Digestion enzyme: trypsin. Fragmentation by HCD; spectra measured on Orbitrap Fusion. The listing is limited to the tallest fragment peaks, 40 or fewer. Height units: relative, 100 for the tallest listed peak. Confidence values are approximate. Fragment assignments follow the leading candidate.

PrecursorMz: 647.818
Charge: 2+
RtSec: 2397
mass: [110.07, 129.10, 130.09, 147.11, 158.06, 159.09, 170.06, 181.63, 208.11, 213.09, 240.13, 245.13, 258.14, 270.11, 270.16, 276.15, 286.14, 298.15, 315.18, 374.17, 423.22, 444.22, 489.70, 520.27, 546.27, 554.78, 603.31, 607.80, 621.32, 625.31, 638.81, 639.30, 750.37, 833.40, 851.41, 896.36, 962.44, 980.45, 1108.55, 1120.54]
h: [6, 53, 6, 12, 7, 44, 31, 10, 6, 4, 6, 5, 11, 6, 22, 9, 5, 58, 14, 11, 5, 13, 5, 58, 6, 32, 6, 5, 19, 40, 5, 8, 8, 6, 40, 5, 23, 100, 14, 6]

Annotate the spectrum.
147.11 y1+, 276.15 y2+, 423.22 y3+, 520.27 y4+, 621.32 y5+, 750.37 y6+, 851.41 y7+, 980.45 y8+, 1108.55 y9+, 554.78 y9++, 315.18 b2+, 444.22 b3+, 129.10 y1-H2O+, 130.09 y1-NH3+, 258.14 y2-H2O+, 603.31 y5-H2O+, 833.40 y7-H2O+, 962.44 y8-H2O+, 546.27 y9-NH3++, 298.15 b2-NH3+, 638.81 precursor-H2O++, 639.30 precursor-NH3++, 245.13 internal PF, 374.17 internal PFE, 159.09 immonium W

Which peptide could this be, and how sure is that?
WKETETPFEK
Reliability: 99%

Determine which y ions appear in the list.
y1, y2, y3, y4, y5, y6, y7, y8 and y9.

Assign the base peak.
For m/z 980.45, the assignment is y8+: the last 8 residues (ETETPFEK), charge 1+.

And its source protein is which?
Transmembrane 9 superfamily member 2 (TMN2, Q940S0), residues 201 to 210; number of other genes with the same peptide: 1.